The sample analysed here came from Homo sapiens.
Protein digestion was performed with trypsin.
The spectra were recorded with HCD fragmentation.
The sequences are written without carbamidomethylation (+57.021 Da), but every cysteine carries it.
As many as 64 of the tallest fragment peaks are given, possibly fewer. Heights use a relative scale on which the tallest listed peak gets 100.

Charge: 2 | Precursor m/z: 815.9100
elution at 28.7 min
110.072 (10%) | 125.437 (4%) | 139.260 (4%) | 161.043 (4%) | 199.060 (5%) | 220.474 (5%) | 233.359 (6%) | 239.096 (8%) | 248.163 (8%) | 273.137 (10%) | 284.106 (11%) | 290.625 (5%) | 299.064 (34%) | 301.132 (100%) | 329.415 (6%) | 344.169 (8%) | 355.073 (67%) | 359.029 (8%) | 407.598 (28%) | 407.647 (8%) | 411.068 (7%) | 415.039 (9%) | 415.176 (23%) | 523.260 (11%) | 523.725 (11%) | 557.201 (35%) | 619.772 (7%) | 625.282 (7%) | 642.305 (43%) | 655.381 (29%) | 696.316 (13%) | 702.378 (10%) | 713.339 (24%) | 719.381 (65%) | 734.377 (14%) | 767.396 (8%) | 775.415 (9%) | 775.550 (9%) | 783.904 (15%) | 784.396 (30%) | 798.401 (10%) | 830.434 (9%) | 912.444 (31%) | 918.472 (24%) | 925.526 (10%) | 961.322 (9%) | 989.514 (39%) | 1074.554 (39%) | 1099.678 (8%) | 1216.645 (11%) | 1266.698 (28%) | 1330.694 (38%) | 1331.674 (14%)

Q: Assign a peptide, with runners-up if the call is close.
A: YHNNLAAQPVM[+15.9949]QTK
Estimated probability: 99%
Also possible: none in contention

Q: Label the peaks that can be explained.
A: {"Imm-H": 110.072, "y2": 248.163, "a2": 273.137, "b2": 301.132, "int. PVM[+15.9949]": 344.169, "b3": 415.176, "y4": 523.260, "b5-17": 625.282, "b5": 642.305, "y6-64": 655.381, "b6-17": 696.316, "y13-64(2+)": 702.378, "b6": 713.339, "y6": 719.381, "y13(2+)": 734.377, "b8": 912.444, "y8": 918.472, "y9": 989.514, "y11": 1216.645, "y12-64": 1266.698, "y12": 1330.694}